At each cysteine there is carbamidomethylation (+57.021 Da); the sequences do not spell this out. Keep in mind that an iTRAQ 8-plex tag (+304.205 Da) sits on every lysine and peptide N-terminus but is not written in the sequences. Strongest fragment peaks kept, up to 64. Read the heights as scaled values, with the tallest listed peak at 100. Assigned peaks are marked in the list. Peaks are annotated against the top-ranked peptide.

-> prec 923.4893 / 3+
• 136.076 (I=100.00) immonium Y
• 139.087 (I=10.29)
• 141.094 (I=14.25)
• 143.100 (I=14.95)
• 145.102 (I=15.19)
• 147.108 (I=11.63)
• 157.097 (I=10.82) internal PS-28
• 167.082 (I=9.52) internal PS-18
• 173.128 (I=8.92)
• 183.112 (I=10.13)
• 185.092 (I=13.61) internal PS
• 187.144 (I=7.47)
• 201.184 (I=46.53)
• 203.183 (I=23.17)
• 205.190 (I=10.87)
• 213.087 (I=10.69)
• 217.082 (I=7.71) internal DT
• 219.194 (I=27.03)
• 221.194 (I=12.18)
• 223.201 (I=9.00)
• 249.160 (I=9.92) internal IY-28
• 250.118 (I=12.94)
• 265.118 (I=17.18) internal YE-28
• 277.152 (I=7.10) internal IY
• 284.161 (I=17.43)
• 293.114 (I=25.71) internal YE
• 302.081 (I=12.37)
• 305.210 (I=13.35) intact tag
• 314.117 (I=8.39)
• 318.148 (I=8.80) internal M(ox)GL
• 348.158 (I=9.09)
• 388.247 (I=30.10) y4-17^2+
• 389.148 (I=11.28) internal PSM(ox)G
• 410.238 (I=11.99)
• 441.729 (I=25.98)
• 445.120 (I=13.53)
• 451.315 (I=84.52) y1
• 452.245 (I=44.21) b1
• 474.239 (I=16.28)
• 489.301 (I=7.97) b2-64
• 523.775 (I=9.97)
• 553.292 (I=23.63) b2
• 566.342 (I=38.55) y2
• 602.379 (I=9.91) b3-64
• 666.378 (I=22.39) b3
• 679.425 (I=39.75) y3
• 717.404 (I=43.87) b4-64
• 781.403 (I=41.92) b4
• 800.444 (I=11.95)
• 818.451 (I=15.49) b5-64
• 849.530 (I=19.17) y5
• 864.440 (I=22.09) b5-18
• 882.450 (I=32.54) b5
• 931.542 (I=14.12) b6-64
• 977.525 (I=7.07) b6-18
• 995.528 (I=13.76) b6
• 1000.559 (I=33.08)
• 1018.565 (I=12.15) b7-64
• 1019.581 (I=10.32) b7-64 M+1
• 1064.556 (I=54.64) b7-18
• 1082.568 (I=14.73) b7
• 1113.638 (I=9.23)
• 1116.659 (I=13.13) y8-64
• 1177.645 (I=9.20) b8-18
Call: M(ox)TLDTLSIYETPSM(ox)GLLDK (prob. 0.99)
Modifications: oxidation on M1 and oxidation on M14
Error: -0.9 ppm
Explained intensity: 67%
Cleavages seen: 11 of 18
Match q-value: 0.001
Measured neutral mass: 2767.446 Da
Stretches of unproven order: I8-M14, G15-L16

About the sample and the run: organism=Rattus rattus. Experimental condition: material: INS-1E insulinoma cells; strain: INS-1E. Peptides were produced with trypsin as the protease. Acquisition details: instrument LTQ Orbitrap Velos, fragmentation HCD.